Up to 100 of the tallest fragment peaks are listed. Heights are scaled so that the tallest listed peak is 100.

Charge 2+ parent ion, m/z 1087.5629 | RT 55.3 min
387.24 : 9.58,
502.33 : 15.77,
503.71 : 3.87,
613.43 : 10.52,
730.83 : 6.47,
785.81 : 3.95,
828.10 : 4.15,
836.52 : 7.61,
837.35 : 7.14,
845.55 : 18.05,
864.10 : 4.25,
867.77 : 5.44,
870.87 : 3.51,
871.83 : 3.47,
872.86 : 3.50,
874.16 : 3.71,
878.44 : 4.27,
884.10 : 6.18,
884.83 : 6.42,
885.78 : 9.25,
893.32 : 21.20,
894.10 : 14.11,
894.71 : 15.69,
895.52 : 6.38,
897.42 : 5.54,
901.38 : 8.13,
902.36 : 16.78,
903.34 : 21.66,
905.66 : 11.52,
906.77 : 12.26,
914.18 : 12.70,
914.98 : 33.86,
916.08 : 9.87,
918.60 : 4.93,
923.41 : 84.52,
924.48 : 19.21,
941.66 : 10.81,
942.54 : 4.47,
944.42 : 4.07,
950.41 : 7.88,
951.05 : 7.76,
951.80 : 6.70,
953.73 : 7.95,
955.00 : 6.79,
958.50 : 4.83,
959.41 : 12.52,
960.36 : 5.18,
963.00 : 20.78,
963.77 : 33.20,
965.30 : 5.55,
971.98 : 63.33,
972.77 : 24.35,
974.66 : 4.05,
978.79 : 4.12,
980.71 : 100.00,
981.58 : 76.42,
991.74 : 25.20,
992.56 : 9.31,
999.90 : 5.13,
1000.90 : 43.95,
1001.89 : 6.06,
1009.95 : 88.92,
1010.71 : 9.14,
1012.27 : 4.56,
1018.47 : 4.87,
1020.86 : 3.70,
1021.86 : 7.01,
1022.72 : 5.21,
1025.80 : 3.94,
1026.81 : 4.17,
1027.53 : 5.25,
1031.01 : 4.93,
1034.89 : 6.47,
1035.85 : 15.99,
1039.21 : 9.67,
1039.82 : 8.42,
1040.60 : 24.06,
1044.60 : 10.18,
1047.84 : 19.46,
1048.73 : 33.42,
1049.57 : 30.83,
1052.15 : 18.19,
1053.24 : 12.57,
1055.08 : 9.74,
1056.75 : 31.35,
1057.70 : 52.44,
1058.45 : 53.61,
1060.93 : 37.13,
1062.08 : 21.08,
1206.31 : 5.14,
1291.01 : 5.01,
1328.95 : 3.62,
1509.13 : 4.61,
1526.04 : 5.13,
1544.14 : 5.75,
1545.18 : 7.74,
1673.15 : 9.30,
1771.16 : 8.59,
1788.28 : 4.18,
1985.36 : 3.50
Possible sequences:
  VDDTSSAFITPRPREDVLR [98%]
Modified residues: none | Elemental formula: C93H152N28O32 | Calculated monoisotopic mass: 2173.1127 Da | Precursor error: -0.7 ppm | Protein match: Zona pellucida sperm-binding protein 3 (ZP3, P79762) | Residues: 257-275 | Taxon: Gallus gallus | Observed mass: 2173.111 Da | Order taken from the database: V1-D2, T4-P11, R12-E15, V17-L18
Fragment assignments:
y17^2+	980.71
y16^2+	923.41
b18^2+	1000.90
y8	1040.60
y4	502.33
b16^2+	894.71
y16-H2O^2+	914.18
y5-H2O	613.43
y3	387.24
b9-H2O	918.60

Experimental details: Sample origin: Gallus gallus. The study asks how the proteome of the hen egg vitelline membrane changes during 28 days of egg storage at 4 °C and at 20 °C. Membranes from freshly laid eggs and from stored eggs were pooled (six pools of four eggs per condition) and analysed by label-free GeLC-MS/MS in technical triplicate. Experimental condition: strain: Lohmann Tradition laying hens; material: egg vitelline membrane; time: 28 days storage; treatment: storage at 20 °C. Peptides were generated by digestion with trypsin. Tandem mass spectra were obtained on LTQ Orbitrap Velos. Fragment tolerance: 0.5 m/z.